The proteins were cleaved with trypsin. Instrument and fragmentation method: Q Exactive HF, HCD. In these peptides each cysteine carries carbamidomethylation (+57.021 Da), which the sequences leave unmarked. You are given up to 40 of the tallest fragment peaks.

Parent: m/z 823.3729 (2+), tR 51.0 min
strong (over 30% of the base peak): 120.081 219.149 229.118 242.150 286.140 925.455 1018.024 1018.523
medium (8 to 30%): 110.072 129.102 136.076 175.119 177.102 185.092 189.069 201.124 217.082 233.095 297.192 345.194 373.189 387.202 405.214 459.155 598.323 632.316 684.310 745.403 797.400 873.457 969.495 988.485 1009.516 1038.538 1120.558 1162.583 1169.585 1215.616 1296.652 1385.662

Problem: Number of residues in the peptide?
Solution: Peptide length = 13 residues.

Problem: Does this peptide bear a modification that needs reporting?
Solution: No, nothing to report.

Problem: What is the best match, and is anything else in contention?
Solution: EMSEMLQLCSYVR 99%

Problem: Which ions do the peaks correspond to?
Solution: 136.076 is Imm-Y | 175.119 is y1 | 233.095 is a2 | 373.189 is int. MLQ | 459.155 is b4-H2O | 684.310 is y5 | 797.400 is y6 | 925.455 is y7 | 1038.538 is y8 | 1169.585 is y9 | 1385.662 is y11
Likely co-fragmented peptide: LDGFPPGRPSLDNLDQICLPSR [z=3] - 229.118 is b2 | 286.140 is b3 | 632.316 is y5 | 745.403 is y6 | 873.457 is y7 | 988.485 is y8 | 1215.616 is y10